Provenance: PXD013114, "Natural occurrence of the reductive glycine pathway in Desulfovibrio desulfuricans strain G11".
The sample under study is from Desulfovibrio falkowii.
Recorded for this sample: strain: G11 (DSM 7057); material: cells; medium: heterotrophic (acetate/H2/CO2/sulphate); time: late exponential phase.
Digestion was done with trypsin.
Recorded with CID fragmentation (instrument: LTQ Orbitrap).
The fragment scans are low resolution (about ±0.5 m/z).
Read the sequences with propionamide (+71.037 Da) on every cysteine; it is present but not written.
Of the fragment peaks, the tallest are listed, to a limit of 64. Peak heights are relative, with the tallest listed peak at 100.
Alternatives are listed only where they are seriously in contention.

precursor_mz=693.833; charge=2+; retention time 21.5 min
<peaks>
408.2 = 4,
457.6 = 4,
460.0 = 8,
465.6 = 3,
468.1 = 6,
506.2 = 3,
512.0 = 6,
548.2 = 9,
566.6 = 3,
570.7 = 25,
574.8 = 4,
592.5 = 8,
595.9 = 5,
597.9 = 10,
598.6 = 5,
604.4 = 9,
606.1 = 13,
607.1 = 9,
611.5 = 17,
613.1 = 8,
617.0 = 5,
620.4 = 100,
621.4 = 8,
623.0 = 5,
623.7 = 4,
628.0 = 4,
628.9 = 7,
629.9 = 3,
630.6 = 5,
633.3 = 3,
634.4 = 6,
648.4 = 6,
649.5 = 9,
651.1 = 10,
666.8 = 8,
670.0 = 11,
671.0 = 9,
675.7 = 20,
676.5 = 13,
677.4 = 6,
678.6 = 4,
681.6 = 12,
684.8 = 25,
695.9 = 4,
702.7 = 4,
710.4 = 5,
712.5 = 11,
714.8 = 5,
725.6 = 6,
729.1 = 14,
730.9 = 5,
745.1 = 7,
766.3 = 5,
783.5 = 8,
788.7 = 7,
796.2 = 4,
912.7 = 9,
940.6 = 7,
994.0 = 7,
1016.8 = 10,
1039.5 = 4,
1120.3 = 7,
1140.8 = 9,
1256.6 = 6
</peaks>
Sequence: LGEAARNAENNVE
Estimated probability: 0.99
Other candidates: none
Elemental formula: C55H91N19O23
Monoisotopic mass: 1385.6535 Da
Matched intensity: 31%
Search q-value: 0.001
Protein: Uncharacterized protein (Defa_07350, A0ABQ0E6E5)
Species: Desulfovibrio falkowii
Precursor neutral mass: 1385.651 Da
Peaks accounted for: [(604.4, "y5"), (1016.8, "y9"), (712.5, "b7"), (783.5, "b8"), (912.7, "b9"), (1140.8, "b11"), (620.4, "b12^2"), (684.8, "precursor-18^2")]